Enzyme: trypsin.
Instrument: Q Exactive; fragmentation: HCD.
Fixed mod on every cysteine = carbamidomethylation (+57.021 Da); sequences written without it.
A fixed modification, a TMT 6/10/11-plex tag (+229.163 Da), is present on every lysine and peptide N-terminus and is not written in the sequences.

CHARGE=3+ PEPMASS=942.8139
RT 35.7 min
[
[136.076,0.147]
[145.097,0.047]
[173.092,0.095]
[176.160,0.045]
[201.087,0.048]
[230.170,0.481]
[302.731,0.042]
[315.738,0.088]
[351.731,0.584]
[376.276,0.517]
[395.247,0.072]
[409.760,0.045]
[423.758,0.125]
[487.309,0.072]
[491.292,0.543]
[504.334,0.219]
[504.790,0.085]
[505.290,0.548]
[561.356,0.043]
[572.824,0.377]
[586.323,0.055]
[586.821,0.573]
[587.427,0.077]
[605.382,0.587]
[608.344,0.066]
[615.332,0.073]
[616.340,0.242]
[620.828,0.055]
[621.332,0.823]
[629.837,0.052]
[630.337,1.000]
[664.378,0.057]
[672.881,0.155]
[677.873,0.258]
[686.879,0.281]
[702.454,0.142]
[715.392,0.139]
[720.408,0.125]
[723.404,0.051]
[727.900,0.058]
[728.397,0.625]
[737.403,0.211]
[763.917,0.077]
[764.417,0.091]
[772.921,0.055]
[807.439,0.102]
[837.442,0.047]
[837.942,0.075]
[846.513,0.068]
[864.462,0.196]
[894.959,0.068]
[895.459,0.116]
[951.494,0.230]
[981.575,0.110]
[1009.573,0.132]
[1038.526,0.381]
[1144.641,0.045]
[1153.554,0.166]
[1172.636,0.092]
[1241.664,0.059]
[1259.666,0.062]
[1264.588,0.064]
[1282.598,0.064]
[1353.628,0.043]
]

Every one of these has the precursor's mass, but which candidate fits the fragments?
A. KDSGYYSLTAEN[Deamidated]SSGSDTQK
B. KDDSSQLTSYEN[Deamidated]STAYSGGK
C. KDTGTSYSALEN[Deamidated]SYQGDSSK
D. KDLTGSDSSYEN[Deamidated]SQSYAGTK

A

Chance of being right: 99%
Peak annotations: 136.076: imm(Y) | 145.097: internal TA-CO | 173.092: internal TA | 201.087: internal AE | 230.170: tag ion | 351.731: b(2)(2+) | 376.276: y(1) | 395.247: b(3)(2+) | 423.758: b(4)(2+) | 487.309: y(2)-NH3 | 504.334: y(2) | 505.290: b(5)(2+) | 586.821: b(6)(2+) | 587.427: b(1) | 605.382: y(3) | 621.332: b(7)-H2O(2+) | 630.337: b(7)(2+) | 677.873: b(8)-H2O(2+) | 686.879: b(8)(2+) | 702.454: b(2) | 720.408: y(4) | 728.397: b(9)-H2O(2+) | 737.403: b(9)(2+) | 763.917: b(10)-H2O(2+) | 764.417: b(10)-H2O(2+)+i | 772.921: b(10)(2+) | 807.439: y(5) | 837.442: b(11)(2+) | 837.942: b(11)(2+)+i | 846.513: b(4) | 864.462: y(6) | 894.959: b(12)(2+) | 895.459: b(12)(2+)+i | 951.494: y(7) | 981.575: a(5) | 1009.573: b(5) | 1038.526: y(8) | 1144.641: a(6) | 1153.554: y(9) | 1172.636: b(6) | 1241.664: b(7)-H2O | 1259.666: b(7) | 1264.588: y(10)-H2O | 1282.598: y(10) | 1353.628: y(11)